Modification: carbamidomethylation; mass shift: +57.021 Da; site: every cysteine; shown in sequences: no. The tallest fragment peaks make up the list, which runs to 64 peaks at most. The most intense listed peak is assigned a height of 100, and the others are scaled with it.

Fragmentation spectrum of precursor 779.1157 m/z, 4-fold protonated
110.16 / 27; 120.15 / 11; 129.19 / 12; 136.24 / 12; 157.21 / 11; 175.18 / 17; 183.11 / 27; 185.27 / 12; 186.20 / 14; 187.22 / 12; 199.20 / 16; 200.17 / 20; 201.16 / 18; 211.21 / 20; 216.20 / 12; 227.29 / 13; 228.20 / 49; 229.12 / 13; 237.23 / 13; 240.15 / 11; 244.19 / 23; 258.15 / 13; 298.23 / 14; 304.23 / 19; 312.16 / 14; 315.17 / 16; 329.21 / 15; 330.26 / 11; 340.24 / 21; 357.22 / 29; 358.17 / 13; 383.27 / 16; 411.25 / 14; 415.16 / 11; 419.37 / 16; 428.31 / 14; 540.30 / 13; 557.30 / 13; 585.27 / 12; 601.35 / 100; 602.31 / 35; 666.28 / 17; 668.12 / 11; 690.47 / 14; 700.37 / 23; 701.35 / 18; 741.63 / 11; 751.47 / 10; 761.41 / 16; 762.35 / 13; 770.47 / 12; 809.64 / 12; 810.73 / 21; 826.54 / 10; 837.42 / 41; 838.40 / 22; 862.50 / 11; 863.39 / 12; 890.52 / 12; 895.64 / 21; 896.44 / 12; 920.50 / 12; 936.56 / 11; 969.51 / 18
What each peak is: 110.16: H immonium; 120.15: F immonium; 175.18: y1; 200.17: a2; 228.20: b2; 304.23: y2; 329.21: a3; 340.24: b3-NH3; 357.22: b3; 411.25: b4-NH3; 419.37: y7²⁺; 428.31: b4; 540.30: b5-NH3 or y14³⁺; 557.30: b5; 601.35: y5; 602.31: y5 M+1; 700.37: y6; 809.64: y14²⁺; 837.42: y7; 838.40: y7 M+1; 895.64: y16²⁺; 936.56: y8
Top hit: LNEAEQVM(+15.99)DMFGDHFGLNIVHVPAEER [0.50]; else LNEAEQVMDM(+15.99)FGDHFGLNIVHVPAEER [0.45]
The site of the modification is ambiguous.

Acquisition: Digestion protease: trypsin. The instrument used was Orbitrap Fusion Lumos. Fragment masses are of low resolution, good to about 0.5 m/z.